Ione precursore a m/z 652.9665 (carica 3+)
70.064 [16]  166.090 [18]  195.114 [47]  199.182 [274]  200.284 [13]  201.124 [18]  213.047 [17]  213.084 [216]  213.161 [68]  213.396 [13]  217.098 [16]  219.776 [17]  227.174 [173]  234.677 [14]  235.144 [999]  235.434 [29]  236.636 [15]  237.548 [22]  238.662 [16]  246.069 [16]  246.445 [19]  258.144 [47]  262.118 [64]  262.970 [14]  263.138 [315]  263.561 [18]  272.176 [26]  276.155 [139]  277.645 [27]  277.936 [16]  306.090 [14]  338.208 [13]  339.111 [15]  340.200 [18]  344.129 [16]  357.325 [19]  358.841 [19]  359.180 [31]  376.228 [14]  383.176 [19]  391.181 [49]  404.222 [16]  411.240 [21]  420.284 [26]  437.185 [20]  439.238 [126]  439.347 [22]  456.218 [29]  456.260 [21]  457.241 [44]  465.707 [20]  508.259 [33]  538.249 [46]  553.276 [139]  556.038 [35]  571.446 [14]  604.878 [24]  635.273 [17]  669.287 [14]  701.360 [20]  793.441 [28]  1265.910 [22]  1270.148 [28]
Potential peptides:
- YVPPPFNPDMFNFDEK [0.90]
Mods: none
Formula: C93H125N19O26S
Calculated monoisotopic mass: 1955.8764 Da
Error: +0.7 ppm
Intensity explained: 59%
Bonds covered: 7 of 15
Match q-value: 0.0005
Protein match: Albumin (LOC106041911, A0A8B9EC57)
Ion assignments:
  276.155 y2
  391.181 y3
  538.249 y4
  465.707 y7²⁺
  263.138 b2
  457.241 b4
  701.360 b6
  258.144 y2-H2O
  235.144 a2
  195.114 internal PP
  213.084 internal PD
  262.118 internal FN
  344.129 internal PDM
  553.276 internal PPPFN
  70.064 immonium P

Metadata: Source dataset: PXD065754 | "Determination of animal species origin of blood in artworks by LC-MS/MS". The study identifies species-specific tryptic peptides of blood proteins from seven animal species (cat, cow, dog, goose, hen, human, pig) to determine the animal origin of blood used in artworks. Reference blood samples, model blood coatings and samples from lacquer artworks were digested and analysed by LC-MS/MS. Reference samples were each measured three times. Sample details: extract: tryptic peptide digest. Proteolytic enzyme: trypsin. Measured on timsTOF HT.